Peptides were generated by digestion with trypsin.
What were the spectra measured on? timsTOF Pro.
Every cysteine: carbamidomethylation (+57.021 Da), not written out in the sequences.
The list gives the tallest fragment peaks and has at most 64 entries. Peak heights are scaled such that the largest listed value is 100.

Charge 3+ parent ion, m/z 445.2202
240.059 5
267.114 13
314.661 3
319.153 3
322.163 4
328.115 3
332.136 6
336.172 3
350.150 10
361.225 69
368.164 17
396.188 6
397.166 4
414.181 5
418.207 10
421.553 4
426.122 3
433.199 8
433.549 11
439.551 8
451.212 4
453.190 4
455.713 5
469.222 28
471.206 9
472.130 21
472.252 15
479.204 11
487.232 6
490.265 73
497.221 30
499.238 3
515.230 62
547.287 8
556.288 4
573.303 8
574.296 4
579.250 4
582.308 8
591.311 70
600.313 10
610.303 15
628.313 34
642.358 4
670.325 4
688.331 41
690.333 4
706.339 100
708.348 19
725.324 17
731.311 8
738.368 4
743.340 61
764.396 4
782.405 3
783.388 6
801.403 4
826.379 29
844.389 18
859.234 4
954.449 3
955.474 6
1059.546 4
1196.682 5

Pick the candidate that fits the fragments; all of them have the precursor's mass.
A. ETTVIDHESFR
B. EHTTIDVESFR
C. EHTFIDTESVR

Pick C, EHTFIDTESVR.

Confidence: 99%
Peak labels: 267.114 [b2]; 314.661 [b5²⁺]; 350.150 [b3-H2O]; 361.225 [y3]; 368.164 [b3]; 439.551 [parent-NH3³⁺]; 472.252 [y4-H2O]; 487.232 [a4]; 490.265 [y4]; 497.221 [b4-H2O]; 515.230 [b4]; 573.303 [y5-H2O]; 574.296 [y5-NH3]; 591.311 [y5]; 610.303 [b5-H2O]; 628.313 [b5]; 688.331 [y6-H2O]; 706.339 [y6]; 725.324 [b6-H2O]; 743.340 [b6]; 801.403 [y7-H2O]; 826.379 [b7-H2O]; 844.389 [b7]